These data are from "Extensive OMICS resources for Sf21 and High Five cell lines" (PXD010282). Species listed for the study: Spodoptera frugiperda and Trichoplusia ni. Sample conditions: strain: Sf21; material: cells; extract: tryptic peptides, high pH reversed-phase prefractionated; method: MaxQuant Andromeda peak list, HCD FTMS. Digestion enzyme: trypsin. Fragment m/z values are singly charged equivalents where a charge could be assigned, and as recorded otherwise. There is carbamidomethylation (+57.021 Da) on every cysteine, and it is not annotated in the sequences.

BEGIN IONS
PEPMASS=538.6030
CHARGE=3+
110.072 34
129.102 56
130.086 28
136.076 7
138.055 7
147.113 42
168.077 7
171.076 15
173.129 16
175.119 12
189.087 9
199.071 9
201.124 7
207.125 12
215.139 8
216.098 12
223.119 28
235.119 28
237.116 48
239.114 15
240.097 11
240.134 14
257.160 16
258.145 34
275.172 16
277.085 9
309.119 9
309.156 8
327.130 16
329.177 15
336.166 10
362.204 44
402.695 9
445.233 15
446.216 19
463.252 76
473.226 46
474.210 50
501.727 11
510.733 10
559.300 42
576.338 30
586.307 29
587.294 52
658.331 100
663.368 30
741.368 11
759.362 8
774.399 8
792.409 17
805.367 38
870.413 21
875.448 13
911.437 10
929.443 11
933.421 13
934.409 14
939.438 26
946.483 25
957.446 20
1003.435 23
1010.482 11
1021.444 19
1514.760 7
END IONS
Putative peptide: QGAPHIAM[Oxidation]ESITSQK
Match confidence: very high
Monoisotopic mass: 1612.7879 Da; Precursor mass error: -0.5 ppm; Cleavages seen: 9 of 14; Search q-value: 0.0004; Order not shown by the fragments: Q1-I6
Fragment assignments: 658.331 b7-NH3+; 463.252 y4+; 129.102 y1-H2O+; 587.294 b6-NH3+; 474.210 b5-NH3+; 237.116 b5-H2O++; 473.226 b5-H2O+; 362.204 y3+; 147.113 y1+; 805.367 b8-NH3+; 258.145 y2-NH3+; 110.072 imm. H; 663.368 y6+; 576.338 y5+; 586.307 b6-H2O+; 130.086 y1-NH3+; 235.119 int. PH; 939.438 y8+; 946.483 y9-CH4SO+; 1021.444 b10-NH3+; 792.409 y7+; 275.172 y2+; 257.160 y2-H2O+; 173.129 int. SI-CO; 239.114 b3-H2O+; 171.076 int. TS-H2O; 329.177 b7-H2O++; 934.409 b9-NH3+; 875.448 y8-CH4SO+; 933.421 b9-H2O+; 216.098 int. SQ; 207.125 int. PH-CO; 240.097 b3-NH3+; 1010.482 y9+; 510.733 b10-H2O++; 336.166 b4-H2O+; 189.087 int. TS; 277.085 int. M[Oxidation]E; 402.695 b8-H2O++; 774.399 y7-H2O+; 215.139 int. IT; 201.124 int. SI; 168.077 b2-H2O+